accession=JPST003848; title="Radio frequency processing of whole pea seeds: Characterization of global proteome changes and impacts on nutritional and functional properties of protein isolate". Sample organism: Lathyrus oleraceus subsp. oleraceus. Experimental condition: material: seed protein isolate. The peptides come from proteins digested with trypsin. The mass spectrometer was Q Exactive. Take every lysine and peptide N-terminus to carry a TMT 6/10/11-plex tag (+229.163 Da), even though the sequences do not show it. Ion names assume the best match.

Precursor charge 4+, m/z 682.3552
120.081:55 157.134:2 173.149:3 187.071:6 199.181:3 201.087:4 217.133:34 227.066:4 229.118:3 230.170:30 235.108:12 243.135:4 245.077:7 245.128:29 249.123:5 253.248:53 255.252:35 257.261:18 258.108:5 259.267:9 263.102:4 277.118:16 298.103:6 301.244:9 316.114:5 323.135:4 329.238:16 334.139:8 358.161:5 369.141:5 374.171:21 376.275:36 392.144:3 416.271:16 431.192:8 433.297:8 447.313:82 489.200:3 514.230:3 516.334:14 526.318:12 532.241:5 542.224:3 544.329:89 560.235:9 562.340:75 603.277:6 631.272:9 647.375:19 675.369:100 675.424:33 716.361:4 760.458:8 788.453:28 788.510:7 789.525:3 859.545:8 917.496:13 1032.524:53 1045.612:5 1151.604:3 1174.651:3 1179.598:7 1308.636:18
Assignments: {"376.275": "y1", "447.313": "y2", "562.340": "y3", "675.424": "y4", "788.510": "y5", "859.545": "y6", "1045.612": "y8", "1174.651": "y9", "329.238": "b1", "416.271": "b2", "544.329": "b3", "675.369": "b4", "788.453": "b5", "917.496": "b6", "1032.524": "b7", "1179.598": "b8", "1308.636": "b9", "526.318": "b3-H2O", "301.244": "a1", "516.334": "a3", "647.375": "a4", "760.458": "a5", "1151.604": "a8", "187.071": "internal-EG", "201.087": "internal-EA", "217.133": "internal-PF-CO", "227.066": "internal-ED-H2O", "229.118": "internal-LD", "235.108": "internal-DF-CO", "243.135": "internal-IE", "245.077": "internal-ED", "245.128": "internal-PF", "249.123": "internal-FE-CO", "258.108": "internal-GEA", "263.102": "internal-DF", "277.118": "internal-FE", "298.103": "internal-EGE-H2O", "316.114": "internal-EGE", "334.139": "internal-FEG", "358.161": "internal-IED", "374.171": "internal-FEP", "392.144": "internal-EDF", "431.192": "internal-PFEG", "489.200": "internal-MIED", "560.235": "internal-PFEGE", "631.272": "internal-PFEGEA", "120.081": "imm(F)", "230.170": "intact tag"}
Peptide call: VSQMIEDFEPFEGEALLDAK
Estimated confidence: near certain
Close rivals: n/a
Mods: only the fixed ones
Formula: C117[13C]8H194N24[15N]2O39S
Monoisotopic mass: 2725.3926 Da
Backbone bonds with an ion: 17 of 19
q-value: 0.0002
Observed mass: 2725.392 Da
Order taken from the database: P10-F11, G13-E14